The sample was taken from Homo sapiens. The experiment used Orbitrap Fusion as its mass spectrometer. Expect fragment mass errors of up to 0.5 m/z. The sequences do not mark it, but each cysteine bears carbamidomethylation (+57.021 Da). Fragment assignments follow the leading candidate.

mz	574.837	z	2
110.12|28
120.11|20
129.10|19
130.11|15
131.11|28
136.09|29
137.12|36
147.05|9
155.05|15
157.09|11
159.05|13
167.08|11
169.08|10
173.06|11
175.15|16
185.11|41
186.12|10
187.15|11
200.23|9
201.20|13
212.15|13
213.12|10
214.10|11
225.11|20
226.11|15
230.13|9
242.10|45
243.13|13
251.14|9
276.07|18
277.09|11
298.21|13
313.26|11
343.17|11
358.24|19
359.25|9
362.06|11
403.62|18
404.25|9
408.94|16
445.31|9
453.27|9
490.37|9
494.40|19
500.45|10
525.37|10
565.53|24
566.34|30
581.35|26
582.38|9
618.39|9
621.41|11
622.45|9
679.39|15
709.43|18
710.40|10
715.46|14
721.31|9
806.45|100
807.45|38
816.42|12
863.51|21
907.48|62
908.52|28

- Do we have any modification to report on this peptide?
  Yes. Modification list: a heavy SILAC label on R10.

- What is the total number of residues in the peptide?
  Residue count: 10.

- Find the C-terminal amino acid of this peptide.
  It is arginine (R).

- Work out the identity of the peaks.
  185.11 y1+
494.40 y4+
581.35 y5+
709.43 y6+
806.45 y7+
907.48 y8+
242.10 b2+
343.17 b3+
167.08 y1-H2O+
225.11 b2-NH3+
214.10 a2+
582.38 y5+ isotope
710.40 y6+ isotope
807.45 y7+ isotope
908.52 y8+ isotope

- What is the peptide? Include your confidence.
  1. LQTPQSPLVR[+10.0083], 99%

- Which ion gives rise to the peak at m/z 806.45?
  At m/z 806.45 the ion is y7+, which denotes the last 7 residues (PQSPLVR), charge 1+.

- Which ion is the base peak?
  m/z 806.45: y7+, the last 7 residues (PQSPLVR), charge 1+.